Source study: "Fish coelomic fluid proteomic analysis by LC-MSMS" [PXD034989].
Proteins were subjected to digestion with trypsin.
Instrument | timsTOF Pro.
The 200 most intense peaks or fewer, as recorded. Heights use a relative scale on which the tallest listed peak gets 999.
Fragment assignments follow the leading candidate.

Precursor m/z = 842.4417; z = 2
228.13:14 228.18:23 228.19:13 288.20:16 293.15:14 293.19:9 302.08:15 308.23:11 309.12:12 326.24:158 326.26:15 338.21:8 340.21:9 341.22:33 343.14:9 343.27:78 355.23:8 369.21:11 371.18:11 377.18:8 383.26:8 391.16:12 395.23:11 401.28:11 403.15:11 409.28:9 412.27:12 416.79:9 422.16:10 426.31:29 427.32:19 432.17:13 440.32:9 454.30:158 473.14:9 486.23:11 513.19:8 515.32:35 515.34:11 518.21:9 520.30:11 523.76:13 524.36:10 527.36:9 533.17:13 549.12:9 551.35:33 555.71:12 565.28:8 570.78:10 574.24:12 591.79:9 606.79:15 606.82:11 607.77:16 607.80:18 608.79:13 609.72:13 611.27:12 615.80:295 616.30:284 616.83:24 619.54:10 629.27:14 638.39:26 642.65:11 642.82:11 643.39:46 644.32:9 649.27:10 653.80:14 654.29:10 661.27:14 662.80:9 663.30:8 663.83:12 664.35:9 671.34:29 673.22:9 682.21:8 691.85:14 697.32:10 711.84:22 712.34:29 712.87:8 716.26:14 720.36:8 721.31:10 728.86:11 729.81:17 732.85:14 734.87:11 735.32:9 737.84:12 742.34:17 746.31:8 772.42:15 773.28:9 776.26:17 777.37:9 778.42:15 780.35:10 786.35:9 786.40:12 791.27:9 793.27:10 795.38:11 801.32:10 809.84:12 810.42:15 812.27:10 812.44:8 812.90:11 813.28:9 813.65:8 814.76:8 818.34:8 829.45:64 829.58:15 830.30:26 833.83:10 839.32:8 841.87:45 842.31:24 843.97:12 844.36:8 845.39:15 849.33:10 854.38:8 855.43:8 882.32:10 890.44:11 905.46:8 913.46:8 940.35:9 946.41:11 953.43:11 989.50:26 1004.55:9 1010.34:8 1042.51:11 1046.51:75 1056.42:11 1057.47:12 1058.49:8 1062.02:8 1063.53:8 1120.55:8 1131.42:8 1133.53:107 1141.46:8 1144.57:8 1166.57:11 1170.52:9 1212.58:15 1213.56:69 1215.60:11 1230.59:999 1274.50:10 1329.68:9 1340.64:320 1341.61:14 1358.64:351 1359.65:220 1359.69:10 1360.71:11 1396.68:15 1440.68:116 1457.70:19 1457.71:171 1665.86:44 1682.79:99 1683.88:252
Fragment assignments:
int. VQ 228.13
y2+ 288.20
b3-H2O+ 308.23
b3+ 326.24
int. IVQ 341.22
y3+ 401.28
a4+ 426.31
b4+ 454.30
y8-H2O++ 486.23
y4+ 515.32
y9++ 523.76
b5+ 551.35
y11-H2O++ 606.79
y11++ 615.80
y11++ 13C 616.30
b6+ 638.39
y5+ 643.39
y13-H2O++ 720.36
y6+ 772.42
y7+ 829.45
b8+ 855.43
y8+ 989.50
y9+ 1046.51
y10+ 1133.53
y11-H2O+ 1212.58
y11-NH3+ 1213.56
y11+ 1230.59
y12-H2O+ 1340.64
y12-NH3+ 1341.61
y12+ 1358.64
y12+ 13C 1359.65
b13+ 1396.68
y13-NH3+ 1440.68
y13+ 1457.71
precursor+ 1683.88
Match: LIVQPSGC[+57.0215]GEQNIIR - 0.99
Calculated mass: 1682.8774 Da
Observed mass: 1682.869 Da
Stretches of unproven order: I14-R15